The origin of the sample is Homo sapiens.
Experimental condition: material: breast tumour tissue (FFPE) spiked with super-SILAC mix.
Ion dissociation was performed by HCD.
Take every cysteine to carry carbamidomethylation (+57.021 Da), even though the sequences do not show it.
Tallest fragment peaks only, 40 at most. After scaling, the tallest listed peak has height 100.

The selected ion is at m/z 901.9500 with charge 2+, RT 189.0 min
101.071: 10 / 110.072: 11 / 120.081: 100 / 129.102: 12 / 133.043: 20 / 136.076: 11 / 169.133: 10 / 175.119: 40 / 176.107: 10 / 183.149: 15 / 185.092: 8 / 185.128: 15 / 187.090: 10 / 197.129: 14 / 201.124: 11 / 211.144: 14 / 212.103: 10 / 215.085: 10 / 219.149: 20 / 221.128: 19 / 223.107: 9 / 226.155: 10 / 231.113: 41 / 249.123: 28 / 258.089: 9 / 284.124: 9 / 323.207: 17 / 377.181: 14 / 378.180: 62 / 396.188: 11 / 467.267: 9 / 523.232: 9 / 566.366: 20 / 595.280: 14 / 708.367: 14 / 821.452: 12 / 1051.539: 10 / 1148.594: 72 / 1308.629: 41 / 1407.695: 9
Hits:
1) FTFVCPTEIIAFSN[Deamidated]R	99%
Chemical formula: C83H123N19O24S; Precursor mass error: +8.1 ppm; Matched intensity: 67%; Source protein: Peroxiredoxin-2 (PRDX2, P32119); Residues: 47-61
Fragment annotation:
101.071: 10 ? / 110.072: 11 ? / 120.081: 100 imm(F) / 129.102: 12 ? / 133.043: 20 imm(C(cam)) / 136.076: 11 ? / 169.133: 10 ? / 175.119: 40 y1 / 176.107: 10 ? / 183.149: 15 ? / 185.092: 8 ? / 185.128: 15 int(IA) / 187.090: 10 ? / 197.129: 14 ? / 201.124: 11 ? / 211.144: 14 ? / 212.103: 10 ? / 215.085: 10 ? / 219.149: 20 ? / 221.128: 19 a2 / 223.107: 9 ? / 226.155: 10 ? / 231.113: 41 b2-H2O / 249.123: 28 b2 / 258.089: 9 int(CP) / 284.124: 9 ? / 323.207: 17 ? / 377.181: 14 y3 / 378.180: 62 b3-H2O / 396.188: 11 b3 / 467.267: 9 ? / 523.232: 9 ? / 566.366: 20 ? / 595.280: 14 y5 / 708.367: 14 y6 / 821.452: 12 y7 / 1051.539: 10 y9 / 1148.594: 72 y10 / 1308.629: 41 y11 / 1407.695: 9 y12